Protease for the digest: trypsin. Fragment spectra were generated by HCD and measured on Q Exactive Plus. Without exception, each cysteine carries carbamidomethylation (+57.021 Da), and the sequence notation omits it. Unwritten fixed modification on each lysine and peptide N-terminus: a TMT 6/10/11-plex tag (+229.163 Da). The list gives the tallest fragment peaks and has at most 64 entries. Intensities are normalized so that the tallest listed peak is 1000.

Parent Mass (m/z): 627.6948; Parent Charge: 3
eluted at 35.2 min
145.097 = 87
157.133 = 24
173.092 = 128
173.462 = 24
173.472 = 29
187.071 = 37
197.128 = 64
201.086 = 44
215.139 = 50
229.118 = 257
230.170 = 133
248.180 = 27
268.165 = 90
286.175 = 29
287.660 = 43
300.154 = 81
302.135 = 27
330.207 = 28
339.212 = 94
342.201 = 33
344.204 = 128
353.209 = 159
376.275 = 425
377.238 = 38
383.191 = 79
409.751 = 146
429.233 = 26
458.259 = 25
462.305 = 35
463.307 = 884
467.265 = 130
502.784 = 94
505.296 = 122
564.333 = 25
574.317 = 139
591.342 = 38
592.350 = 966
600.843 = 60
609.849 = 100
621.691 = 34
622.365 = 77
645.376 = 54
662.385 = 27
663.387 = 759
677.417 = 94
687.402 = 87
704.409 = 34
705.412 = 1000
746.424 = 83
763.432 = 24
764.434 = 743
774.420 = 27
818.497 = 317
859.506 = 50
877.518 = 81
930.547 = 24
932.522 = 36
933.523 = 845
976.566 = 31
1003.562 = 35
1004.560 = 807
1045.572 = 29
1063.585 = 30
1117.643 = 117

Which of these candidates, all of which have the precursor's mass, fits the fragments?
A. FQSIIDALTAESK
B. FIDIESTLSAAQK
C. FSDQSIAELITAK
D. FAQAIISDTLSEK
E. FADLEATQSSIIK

Chosen: A (FQSIIDALTAESK). Matched b and y ions: 15 for A, 2 for B, 2 for C, 3 for D and 2 for E.

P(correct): 0.99
Peak identities: b4 705.412 | y3 592.350 | y2 463.307 | b6 933.523 | b7 1004.560 | y4 663.387 | y5 764.434 | y1 376.275 | b5 818.497 | internal ID 229.118 | b3-H2O 574.317 | tag ion 230.170 | internal TA 173.092 | b2 505.296 | b8 1117.643 | a4 677.417 | internal ALT-H2O 268.165 | b4-H2O 687.402 | internal TA-CO 145.097 | y5-H2O 746.424 | internal IDA 300.154 | y6 877.518 | internal LT-H2O 197.128 | y10^2+ 645.376 | internal LT 215.139 | y6-H2O 859.506 | internal AE 201.086 | b1 377.238 | internal DA 187.071 | precursor-H2O^3+ 621.691 | internal IID 342.201 | a7 976.566 | y8 1063.585 | y8-H2O 1045.572 | internal ALT 286.175 | internal TAE 302.135 | internal SIID 429.233 | a3 564.333 | y7-H2O 930.547